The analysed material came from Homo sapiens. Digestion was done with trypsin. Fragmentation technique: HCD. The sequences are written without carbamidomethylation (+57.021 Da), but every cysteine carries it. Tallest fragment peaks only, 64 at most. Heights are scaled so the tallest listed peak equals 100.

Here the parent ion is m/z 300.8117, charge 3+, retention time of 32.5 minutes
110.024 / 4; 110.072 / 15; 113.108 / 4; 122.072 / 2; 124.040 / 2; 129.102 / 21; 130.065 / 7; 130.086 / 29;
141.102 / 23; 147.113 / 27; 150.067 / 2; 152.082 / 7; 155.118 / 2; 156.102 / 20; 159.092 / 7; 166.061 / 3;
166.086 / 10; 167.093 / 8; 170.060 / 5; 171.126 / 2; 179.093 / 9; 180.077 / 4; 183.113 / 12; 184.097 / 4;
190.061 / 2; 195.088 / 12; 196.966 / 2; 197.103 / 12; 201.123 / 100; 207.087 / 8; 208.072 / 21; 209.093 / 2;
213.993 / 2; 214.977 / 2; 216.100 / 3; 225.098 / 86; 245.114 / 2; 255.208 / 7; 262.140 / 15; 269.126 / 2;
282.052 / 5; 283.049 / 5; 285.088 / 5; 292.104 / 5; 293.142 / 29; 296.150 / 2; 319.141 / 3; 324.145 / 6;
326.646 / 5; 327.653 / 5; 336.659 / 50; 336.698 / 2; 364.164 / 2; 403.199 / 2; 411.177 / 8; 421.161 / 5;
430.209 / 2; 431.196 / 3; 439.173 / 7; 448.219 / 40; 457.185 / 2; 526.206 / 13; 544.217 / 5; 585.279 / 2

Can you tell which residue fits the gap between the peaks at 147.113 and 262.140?
They sit 115.027 apart, and that matches aspartate (D) (residue mass 115.027).

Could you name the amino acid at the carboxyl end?
That is lysine (K).

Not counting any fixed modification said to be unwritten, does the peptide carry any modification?
No.

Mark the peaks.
[(201.12, "a2"), (225.10, "int. SH"), (336.66, "y5(2+)"), (448.22, "y3"), (293.14, "y4(2+)"), (130.09, "y1-17"), (147.11, "y1"), (129.10, "y1-18"), (262.14, "y2"), (110.07, "immonium H"), (526.21, "int. SHWD"), (197.10, "int. SH-28"), (411.18, "int. SHW"), (207.09, "int. SH-18"), (159.09, "immonium W"), (439.17, "int. HWD"), (324.15, "int. HW"), (327.65, "y5-18(2+)"), (431.20, "y3-17"), (216.10, "y3-17(2+)"), (296.15, "int. HW-28"), (245.11, "y2-17"), (585.28, "y4"), (430.21, "y3-18")]

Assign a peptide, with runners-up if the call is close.
DISHWDK
Certainty: 99%

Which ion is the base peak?
The ion at m/z 201.123 is a2, corresponding to the first 2 residues (DI), charge 1+, minus CO.

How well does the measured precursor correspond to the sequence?
Using the theoretical m/z of 300.8119, one obtains an error of -0.5 ppm.

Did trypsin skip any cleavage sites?
It has none.

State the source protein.
Uncharacterized protein C8orf58 (C8orf58, Q8NAV2), residues 295 to 301.